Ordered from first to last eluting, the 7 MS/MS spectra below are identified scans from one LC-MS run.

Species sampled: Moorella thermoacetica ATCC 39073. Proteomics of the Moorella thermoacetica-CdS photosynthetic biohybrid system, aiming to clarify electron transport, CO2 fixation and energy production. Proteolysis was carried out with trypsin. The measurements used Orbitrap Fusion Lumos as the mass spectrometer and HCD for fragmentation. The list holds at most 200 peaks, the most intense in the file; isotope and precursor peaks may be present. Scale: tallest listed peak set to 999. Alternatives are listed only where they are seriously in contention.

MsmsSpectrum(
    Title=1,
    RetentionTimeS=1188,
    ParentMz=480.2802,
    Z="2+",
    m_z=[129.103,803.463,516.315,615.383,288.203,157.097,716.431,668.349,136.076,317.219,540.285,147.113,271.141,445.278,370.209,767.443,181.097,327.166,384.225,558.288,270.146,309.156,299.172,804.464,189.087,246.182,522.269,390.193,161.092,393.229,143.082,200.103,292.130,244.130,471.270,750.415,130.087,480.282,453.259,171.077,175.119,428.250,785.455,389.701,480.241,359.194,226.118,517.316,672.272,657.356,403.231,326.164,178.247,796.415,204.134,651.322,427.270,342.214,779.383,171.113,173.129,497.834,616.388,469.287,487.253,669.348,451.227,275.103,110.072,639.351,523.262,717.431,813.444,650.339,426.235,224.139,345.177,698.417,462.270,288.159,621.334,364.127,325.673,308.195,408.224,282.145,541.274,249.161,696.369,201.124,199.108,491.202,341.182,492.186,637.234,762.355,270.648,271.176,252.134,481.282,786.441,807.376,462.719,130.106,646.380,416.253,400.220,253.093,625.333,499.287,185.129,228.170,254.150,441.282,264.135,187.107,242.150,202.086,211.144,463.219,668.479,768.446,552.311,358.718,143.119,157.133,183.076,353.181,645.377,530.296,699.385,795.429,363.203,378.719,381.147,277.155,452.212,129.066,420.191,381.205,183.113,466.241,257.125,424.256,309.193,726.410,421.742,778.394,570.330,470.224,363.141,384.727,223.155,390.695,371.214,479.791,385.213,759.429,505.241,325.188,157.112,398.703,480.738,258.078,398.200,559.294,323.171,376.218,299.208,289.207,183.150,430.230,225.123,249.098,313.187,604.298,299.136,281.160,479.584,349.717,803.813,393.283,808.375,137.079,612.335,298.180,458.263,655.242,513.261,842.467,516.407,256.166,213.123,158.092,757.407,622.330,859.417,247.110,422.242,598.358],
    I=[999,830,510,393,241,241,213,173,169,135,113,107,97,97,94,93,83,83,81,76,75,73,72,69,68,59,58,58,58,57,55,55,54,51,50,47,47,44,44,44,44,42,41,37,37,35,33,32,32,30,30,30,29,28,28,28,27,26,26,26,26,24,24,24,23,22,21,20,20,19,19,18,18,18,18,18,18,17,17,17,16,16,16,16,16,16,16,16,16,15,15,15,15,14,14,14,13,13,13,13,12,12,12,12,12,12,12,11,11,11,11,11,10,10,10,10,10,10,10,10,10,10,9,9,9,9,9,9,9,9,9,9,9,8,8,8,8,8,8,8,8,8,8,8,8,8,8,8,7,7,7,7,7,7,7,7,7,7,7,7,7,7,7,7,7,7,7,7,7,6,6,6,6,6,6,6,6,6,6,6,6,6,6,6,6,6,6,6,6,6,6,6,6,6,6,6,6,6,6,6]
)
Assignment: GVSTVAQAVK (near certain, 99%)
Calculated mass: 958.5447 Da | Residues the ladder does not order: G1-V2
Interpreted peaks: a2 = 129.10, y1-NH3 = 130.09, a2 iso1 = 130.11, VA-CO internal = 143.12, y1 = 147.11, b2 = 157.10, ST-CO internal = 161.09, ST-H2O internal = 171.08, VA internal = 171.11, TV-CO internal = 173.13, TV-H2O internal = 183.11, VS internal = 187.11, ST internal = 189.09, AQ internal = 200.10, TV internal = 201.12, b3-H2O = 226.12, y2-H2O = 228.17, b3 = 244.13, y2 = 246.18, AQA internal = 271.14, VAQ internal = 299.17, y3-H2O = 299.21, y6(2+) = 308.20, y3 = 317.22, b4-H2O = 327.17, b4 = 345.18, y7-H2O(2+) = 349.72, y7(2+) = 358.72, STVA internal = 359.19, VAQA internal = 370.21, VAQA internal iso1 = 371.21, y8-H2O(2+) = 393.23, TVAQ internal = 400.22, b5-H2O = 426.24, y4-H2O = 427.27, y4-NH3 = 428.25, y4 = 445.28, prec(2+) = 480.28, y5-NH3 = 499.29, y5 = 516.32, y5 iso1 = 517.32, y6-NH3 = 598.36, y6 = 615.38, y6 iso1 = 616.39, b7-H2O = 625.33, b8-H2O = 696.37, y7-H2O = 698.42, y7 = 716.43, y7 iso1 = 717.43, y8-H2O = 785.46, y8-NH3 = 786.44, b9-NH3 = 796.42, y8 = 803.46, y8 iso1 = 804.46, b9 = 813.44

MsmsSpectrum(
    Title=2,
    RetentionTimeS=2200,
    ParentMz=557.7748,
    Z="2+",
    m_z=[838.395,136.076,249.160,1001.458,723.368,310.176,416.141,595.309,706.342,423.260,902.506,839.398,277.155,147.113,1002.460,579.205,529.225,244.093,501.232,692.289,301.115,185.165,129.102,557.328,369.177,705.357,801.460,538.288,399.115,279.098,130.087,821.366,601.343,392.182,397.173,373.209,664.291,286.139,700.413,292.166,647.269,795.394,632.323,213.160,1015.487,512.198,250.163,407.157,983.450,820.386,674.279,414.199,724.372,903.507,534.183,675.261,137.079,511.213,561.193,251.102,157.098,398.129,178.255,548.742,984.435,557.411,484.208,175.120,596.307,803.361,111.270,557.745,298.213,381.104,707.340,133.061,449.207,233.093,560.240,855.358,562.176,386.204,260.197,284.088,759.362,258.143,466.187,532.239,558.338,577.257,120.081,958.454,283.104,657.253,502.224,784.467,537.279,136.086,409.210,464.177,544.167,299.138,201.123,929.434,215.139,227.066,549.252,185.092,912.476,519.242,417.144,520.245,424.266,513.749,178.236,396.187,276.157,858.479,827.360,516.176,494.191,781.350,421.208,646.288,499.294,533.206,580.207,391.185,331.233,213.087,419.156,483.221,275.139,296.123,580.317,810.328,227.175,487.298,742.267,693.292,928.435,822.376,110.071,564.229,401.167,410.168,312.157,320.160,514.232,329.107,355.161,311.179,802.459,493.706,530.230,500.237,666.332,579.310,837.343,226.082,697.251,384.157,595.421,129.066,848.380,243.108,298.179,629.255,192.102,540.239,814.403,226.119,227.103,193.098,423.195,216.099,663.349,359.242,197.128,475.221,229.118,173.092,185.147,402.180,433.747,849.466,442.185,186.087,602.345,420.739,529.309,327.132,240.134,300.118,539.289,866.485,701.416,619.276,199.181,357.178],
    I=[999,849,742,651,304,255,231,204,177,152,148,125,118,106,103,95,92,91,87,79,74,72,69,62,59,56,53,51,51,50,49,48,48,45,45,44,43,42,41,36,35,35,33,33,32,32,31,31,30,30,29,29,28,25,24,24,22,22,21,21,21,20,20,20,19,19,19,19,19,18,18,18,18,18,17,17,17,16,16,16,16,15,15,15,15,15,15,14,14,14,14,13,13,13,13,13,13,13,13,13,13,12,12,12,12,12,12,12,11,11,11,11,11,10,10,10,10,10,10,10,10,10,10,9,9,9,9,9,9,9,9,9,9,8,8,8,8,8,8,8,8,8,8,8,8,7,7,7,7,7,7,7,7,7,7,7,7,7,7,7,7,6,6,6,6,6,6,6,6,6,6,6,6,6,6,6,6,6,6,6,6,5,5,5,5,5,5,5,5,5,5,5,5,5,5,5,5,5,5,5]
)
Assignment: IYDQGDIYK (near certain, 99%)
Calculated mass: 1113.5342 Da | Residues the ladder does not order: none
Interpreted peaks: y1-H2O = 129.10, y1-NH3 = 130.09, Imm-Y = 136.08, Imm-Y iso1 = 137.08, y1 = 147.11, QG internal = 186.09, DI-CO internal = 201.12, DQ-CO internal = 216.10, DI internal = 229.12, DQ internal = 244.09, a2 = 249.16, a2 iso1 = 250.16, YD-CO internal = 251.10, b2 = 277.16, YD internal = 279.10, GDI internal = 286.14, y2-H2O = 292.17, DQG internal = 301.12, y2 = 310.18, y2 iso1 = 311.18, b3 = 392.18, YDQ internal = 407.16, QGDI internal = 414.20, DQGD internal = 416.14, DQGD internal iso1 = 417.14, y3 = 423.26, y3 iso1 = 424.27, YDQG internal = 464.18, y8(2+) = 501.23, y4 = 538.29, y4 iso1 = 539.29, b5-NH3 = 560.24, b5 = 577.26, y5 = 595.31, a6 = 664.29, b6-H2O = 674.28, b6-NH3 = 675.26, b6 = 692.29, b6 iso1 = 693.29, y6-H2O = 705.36, y6-NH3 = 706.34, y6-NH3 iso1 = 707.34, y6 = 723.37, y6 iso1 = 724.37, y7-H2O = 820.39, y7-NH3 = 821.37, y7-NH3 iso1 = 822.38, y7 = 838.40, y8-H2O = 983.45, y8-NH3 = 984.44, y8 = 1001.46, y8 iso1 = 1002.46
Probably mixed in: VGYYLQDEK, 2+, precursor 557.78. Ions: b2 = 157.10, y2 = 276.16, b3 = 320.16, y3 = 391.19, b4 = 483.22, y4 = 519.24, b5 = 596.31, y5 = 632.32, y6 = 795.39, b7 = 839.40, y7 = 958.45

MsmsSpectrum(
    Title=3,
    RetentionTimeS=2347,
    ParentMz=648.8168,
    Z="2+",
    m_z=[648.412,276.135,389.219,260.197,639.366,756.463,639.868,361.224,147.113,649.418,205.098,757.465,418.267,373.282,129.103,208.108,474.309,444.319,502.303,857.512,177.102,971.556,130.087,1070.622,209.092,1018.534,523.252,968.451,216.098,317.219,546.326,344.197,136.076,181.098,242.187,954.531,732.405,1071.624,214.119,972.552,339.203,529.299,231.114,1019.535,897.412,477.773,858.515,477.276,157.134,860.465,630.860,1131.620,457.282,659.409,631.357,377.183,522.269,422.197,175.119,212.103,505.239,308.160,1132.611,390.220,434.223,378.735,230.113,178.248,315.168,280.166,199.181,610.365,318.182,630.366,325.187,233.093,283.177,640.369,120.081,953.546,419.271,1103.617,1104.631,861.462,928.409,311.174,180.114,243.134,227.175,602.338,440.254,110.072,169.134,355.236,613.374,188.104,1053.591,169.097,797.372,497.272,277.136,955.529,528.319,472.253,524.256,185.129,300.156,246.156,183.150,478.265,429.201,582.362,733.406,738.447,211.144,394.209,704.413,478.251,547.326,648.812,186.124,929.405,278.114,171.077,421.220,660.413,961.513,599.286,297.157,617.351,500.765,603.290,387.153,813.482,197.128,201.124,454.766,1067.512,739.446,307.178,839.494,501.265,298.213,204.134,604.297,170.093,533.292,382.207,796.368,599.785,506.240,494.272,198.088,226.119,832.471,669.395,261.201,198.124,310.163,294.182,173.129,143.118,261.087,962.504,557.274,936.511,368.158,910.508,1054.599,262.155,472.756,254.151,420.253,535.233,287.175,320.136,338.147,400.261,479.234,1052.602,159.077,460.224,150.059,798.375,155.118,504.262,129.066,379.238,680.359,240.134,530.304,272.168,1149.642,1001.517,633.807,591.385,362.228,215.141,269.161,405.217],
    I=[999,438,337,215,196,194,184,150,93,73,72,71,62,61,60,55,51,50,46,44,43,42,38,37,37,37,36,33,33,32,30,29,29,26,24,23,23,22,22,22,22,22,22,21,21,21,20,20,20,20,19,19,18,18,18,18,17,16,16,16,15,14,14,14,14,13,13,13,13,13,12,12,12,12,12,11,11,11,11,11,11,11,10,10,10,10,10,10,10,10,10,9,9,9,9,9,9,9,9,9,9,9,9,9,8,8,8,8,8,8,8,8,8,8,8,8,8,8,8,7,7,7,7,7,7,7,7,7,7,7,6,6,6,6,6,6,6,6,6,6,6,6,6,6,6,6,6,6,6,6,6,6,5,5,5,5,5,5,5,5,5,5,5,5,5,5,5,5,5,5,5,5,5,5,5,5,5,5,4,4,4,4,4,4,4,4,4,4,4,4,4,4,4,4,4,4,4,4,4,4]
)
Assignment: AGTVAGC[Carbamidomethyl]FVTEGK (very likely, 90%)
Calculated mass: 1295.6180 Da | Residues the ladder does not order: A1-G2, G6-C7, T10-E11
Interpreted peaks: Imm-F = 120.08, b2 = 129.07, y1-H2O = 129.10, y1-NH3 = 130.09, y1 = 147.11, y2-H2O = 186.12, y2 = 204.13, b3-H2O = 212.10, b3 = 230.11, b4-H2O = 311.17, y3-H2O = 315.17, b5-H2O = 382.21, y4 = 434.22, y5 = 533.29, prec(2+) = 648.81, y6 = 680.36, y8 = 897.41, y9 = 968.45, y10 = 1067.51
Probably mixed in: QPVNTPLQTGLK, 2+, precursor 648.37. Ions: b2 = 226.12, y2 = 260.20, y3 = 317.22, b3 = 325.19, y4 = 418.27, y5 = 546.33, y6 = 659.41, y7 = 756.46, y8 = 857.51, y9 = 971.56, y10 = 1070.62

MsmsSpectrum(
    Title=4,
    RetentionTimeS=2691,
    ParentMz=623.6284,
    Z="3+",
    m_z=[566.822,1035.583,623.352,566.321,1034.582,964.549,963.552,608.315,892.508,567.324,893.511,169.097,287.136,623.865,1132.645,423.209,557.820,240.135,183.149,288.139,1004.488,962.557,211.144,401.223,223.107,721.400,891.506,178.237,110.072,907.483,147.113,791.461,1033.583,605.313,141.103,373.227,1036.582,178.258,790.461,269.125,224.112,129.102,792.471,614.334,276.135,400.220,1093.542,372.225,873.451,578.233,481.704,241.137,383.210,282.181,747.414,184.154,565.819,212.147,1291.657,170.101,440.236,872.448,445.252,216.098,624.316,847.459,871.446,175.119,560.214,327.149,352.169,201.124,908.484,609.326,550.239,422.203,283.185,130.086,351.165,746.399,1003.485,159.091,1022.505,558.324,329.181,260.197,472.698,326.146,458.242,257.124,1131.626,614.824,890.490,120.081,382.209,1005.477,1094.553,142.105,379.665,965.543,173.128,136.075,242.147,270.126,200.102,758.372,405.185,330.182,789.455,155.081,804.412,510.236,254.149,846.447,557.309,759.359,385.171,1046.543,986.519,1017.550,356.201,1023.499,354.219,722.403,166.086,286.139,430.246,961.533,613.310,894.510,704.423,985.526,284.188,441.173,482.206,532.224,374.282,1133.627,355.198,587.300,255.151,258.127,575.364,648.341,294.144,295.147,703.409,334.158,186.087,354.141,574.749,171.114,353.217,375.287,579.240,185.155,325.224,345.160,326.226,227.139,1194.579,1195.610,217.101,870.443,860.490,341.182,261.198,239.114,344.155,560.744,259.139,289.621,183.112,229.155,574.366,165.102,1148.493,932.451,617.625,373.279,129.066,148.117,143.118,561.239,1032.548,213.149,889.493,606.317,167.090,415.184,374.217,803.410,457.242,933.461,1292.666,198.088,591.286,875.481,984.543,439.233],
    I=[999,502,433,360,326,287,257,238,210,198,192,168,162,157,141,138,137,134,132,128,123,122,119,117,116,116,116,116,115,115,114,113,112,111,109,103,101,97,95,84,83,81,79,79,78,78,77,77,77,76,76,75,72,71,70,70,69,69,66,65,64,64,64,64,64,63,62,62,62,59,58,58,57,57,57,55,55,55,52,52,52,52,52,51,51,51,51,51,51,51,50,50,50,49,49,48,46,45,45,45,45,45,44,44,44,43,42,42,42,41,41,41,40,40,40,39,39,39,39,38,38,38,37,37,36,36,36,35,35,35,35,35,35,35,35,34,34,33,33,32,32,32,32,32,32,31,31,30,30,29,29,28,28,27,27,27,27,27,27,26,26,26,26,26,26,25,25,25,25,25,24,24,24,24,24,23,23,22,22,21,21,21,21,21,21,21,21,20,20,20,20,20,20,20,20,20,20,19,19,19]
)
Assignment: HTDSHPTADWIYAQAR (near certain, 99%)
Calculated mass: 1867.8602 Da | Residues the ladder does not order: H1-T2, P6-T7, Q14-A15
Interpreted peaks: Imm-H = 110.07, Imm-Y = 136.08, Imm-W = 159.09, y1 = 175.12, b2 = 239.11, b5(2+) = 289.62, a3 = 326.15, b3 = 354.14, y3 = 374.22, b7-H2O(2+) = 379.67, b8-H2O(2+) = 415.18, b4 = 441.17, y4 = 445.25, b9-H2O(2+) = 472.70, b9(2+) = 481.70, b9(2+) iso1 = 482.21, a5 = 550.24, b10(2+) = 574.75, b5 = 578.23, b5 iso1 = 579.24, y5-NH3 = 591.29, y5 = 608.32, prec-H2O(3+) = 617.63, y6 = 721.40, y6 iso1 = 722.40, y13(2+) = 758.37, y7 = 907.48, y7 iso1 = 908.48, y8-H2O = 1004.49, y8-NH3 = 1005.48, y8 = 1022.51, y9 = 1093.54, y9 iso1 = 1094.55, y11 = 1291.66, y11 iso1 = 1292.67

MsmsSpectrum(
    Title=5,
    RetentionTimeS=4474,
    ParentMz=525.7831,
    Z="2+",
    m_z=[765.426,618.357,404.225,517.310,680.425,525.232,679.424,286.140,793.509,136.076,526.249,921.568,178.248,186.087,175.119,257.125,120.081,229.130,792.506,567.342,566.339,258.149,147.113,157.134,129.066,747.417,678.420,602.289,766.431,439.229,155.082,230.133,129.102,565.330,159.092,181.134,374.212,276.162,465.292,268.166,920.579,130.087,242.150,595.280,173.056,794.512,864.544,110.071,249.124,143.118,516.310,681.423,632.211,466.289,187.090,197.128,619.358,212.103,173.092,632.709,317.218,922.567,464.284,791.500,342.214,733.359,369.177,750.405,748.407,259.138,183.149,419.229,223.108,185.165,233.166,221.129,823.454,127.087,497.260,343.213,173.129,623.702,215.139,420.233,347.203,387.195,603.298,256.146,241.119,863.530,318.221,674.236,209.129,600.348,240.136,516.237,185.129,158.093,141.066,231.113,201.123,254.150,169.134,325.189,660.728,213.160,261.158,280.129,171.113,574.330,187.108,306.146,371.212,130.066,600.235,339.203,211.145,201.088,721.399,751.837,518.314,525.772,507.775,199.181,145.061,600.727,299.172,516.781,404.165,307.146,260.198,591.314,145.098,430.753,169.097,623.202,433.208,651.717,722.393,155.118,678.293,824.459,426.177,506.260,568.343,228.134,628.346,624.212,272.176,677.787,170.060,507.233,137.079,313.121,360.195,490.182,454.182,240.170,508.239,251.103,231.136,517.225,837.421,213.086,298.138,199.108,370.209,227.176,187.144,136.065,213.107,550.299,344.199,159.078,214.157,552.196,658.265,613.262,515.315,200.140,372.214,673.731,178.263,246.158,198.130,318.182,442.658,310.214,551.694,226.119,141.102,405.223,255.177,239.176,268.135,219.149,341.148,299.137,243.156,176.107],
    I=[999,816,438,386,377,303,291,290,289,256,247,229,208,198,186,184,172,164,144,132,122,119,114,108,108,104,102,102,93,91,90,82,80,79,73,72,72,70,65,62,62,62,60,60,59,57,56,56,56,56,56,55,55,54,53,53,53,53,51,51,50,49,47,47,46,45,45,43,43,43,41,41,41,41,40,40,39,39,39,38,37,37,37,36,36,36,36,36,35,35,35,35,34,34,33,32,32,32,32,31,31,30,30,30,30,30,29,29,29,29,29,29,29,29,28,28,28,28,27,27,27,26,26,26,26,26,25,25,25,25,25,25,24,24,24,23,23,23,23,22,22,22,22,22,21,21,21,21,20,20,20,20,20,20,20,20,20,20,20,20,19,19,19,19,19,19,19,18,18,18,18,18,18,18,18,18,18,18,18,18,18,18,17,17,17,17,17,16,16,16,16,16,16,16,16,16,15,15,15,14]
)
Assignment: DGLFTLGATR (near certain, 99%)
Calculated mass: 1049.5506 Da | Residues the ladder does not order: D1-G2, A8-T9
Interpreted peaks: Imm-F = 120.08, a2 = 145.06, y1-NH3 = 158.09, b2 = 173.06, y1 = 175.12, LGA internal = 242.15, y2-NH3 = 259.14, b3 = 286.14, GLF internal = 318.18, y3 = 347.20, y7-H2O(2+) = 374.21, y4-NH3 = 387.20, y4 = 404.23, GLFT internal = 419.23, y8-H2O(2+) = 430.75, b4 = 433.21, prec-H2O(2+) = 516.78, y5 = 517.31, y5 iso1 = 518.31, y6-H2O = 600.35, y6 = 618.36, y6 iso1 = 619.36, y7-H2O = 747.42, y7 = 765.43, y7 iso1 = 766.43
Probably mixed in: GAGAILTFGIK, 2+, precursor 524.31. Ions: b2 = 129.07, y1 = 147.11, b3 = 186.09, b4 = 257.13, y2 = 260.20, y3 = 317.22, b5 = 370.21, y4 = 464.28, y6 = 678.42, y7 = 791.50

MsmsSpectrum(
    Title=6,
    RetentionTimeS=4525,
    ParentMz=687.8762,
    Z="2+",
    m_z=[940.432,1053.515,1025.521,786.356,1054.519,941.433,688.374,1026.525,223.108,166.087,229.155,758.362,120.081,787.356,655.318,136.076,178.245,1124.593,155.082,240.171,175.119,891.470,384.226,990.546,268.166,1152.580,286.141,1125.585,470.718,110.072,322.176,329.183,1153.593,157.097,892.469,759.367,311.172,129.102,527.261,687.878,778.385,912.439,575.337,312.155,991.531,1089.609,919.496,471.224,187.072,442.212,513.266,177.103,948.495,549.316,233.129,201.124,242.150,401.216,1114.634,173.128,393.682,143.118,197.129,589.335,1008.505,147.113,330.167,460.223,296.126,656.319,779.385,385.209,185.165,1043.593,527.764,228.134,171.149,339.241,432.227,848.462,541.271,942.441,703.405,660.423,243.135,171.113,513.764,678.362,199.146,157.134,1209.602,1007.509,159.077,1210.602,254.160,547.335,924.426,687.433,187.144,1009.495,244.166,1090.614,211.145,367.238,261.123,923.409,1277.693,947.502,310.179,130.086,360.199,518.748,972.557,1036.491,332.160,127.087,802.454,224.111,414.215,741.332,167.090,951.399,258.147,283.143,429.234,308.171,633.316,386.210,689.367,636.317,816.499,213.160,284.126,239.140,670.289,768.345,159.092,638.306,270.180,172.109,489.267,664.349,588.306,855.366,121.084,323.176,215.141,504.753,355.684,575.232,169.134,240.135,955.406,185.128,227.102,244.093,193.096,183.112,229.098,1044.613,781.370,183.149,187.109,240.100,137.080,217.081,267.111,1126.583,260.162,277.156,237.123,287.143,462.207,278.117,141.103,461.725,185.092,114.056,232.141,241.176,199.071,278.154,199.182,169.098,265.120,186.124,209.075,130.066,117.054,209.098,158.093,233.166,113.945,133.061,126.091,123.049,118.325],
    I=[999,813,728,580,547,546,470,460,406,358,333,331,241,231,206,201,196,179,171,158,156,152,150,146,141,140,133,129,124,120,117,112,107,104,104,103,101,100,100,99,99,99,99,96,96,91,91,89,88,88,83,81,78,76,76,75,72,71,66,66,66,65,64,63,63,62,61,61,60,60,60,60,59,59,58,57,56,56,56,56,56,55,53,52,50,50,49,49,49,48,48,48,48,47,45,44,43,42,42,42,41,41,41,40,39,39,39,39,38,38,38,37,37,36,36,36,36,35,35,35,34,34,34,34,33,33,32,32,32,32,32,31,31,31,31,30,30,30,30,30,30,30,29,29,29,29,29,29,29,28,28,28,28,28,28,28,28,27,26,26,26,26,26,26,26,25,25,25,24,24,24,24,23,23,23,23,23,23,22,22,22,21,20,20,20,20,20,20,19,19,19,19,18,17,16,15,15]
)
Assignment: GEVVVINDAFGVR (very likely, 90%)
Calculated mass: 1373.7303 Da | Residues the ladder does not order: G1-E2, A9-V12
Interpreted peaks: Imm-F = 120.08, Imm-F iso1 = 121.08, y1-NH3 = 158.09, a2 = 159.08, y1 = 175.12, b2 = 187.07, a3 = 258.15, b3 = 286.14, b3 iso1 = 287.14, b4 = 385.21, b4 iso1 = 386.21, y5 = 549.32, y6 = 664.35, prec(2+) = 687.88, y7 = 778.39, y7 iso1 = 779.39, y8 = 891.47, y8 iso1 = 892.47, y9 = 990.55, y10 = 1089.61, y10 iso1 = 1090.61

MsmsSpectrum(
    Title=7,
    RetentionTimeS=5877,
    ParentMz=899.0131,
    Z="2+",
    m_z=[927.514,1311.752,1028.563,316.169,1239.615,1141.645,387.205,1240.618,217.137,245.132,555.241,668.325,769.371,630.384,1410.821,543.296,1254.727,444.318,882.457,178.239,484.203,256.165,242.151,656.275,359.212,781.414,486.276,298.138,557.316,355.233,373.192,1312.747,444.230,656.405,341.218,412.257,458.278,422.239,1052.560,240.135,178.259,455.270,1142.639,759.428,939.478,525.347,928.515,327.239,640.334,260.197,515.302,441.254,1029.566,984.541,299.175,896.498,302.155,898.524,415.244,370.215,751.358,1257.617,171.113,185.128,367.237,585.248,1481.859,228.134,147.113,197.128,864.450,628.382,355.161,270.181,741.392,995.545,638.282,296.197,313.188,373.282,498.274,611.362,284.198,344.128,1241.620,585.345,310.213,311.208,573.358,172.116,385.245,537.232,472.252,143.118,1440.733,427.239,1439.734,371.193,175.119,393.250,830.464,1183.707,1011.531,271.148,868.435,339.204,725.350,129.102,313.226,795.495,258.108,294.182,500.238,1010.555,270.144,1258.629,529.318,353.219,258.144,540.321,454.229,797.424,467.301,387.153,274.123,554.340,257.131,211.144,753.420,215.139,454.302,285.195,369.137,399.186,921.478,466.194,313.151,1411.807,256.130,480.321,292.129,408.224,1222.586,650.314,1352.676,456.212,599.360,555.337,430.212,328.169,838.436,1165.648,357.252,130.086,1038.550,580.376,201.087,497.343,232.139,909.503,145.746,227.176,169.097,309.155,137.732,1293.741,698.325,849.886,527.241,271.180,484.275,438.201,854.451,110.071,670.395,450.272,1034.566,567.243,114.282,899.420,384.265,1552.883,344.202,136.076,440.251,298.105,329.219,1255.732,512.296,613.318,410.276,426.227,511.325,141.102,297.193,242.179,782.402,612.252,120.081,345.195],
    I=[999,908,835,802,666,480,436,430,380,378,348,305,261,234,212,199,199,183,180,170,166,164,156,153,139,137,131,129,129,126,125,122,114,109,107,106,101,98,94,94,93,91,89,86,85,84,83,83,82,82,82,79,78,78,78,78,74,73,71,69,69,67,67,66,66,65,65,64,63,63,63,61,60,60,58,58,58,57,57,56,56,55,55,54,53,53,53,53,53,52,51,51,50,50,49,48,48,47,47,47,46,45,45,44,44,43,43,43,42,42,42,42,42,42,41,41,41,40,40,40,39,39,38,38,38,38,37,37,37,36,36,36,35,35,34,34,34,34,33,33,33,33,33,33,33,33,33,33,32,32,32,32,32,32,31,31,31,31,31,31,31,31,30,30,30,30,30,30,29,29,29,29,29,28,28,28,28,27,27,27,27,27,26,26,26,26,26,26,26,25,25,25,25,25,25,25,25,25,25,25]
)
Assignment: MLAAVGLITPAEGEAIIK (near certain, 99%)
Calculated mass: 1796.0118 Da | Residues the ladder does not order: M1-L2
Interpreted peaks: y1-H2O = 129.10, y1-NH3 = 130.09, PA-CO internal = 141.10, AV-CO internal = 143.12, y1 = 147.11, PA internal = 169.10, AV internal = 171.11, LA internal = 185.13, IT-H2O internal = 197.13, AE internal = 201.09, IT internal = 215.14, a2 = 217.14, LI internal = 227.18, AVG internal = 228.13, AAV internal = 242.15, b2 = 245.13, LAA internal = 256.17, AEG internal = 258.11, y2 = 260.20, TPA internal = 270.14, VGL internal = 270.18, GLI internal = 284.20, PAE internal = 298.14, b3 = 316.17, AVGL internal = 341.22, PAEG internal = 355.16, LAAV internal = 355.23, a4 = 359.21, GEAI internal = 371.19, y3 = 373.28, GLIT internal = 385.25, AEGE internal = 387.15, b4 = 387.21, TPAE internal = 399.19, y4 = 444.32, a5 = 458.28, PAEGE internal = 484.20, b5 = 486.28, a6 = 515.30, b6 = 543.30, PAEGEA internal = 555.24, y5 = 573.36, y6 = 630.38, y7 = 759.43, y8 = 830.46, y9-H2O = 909.50, y9 = 927.51, y9 iso1 = 928.52, y10-H2O = 1010.56, y10-NH3 = 1011.53, y10 = 1028.56, y10 iso1 = 1029.57, y11 = 1141.65, y11 iso1 = 1142.64, y12 = 1254.73, y12 iso1 = 1255.73, y13-H2O = 1293.74, y13 = 1311.75, y13 iso1 = 1312.75, y14 = 1410.82, y15 = 1481.86, y16 = 1552.88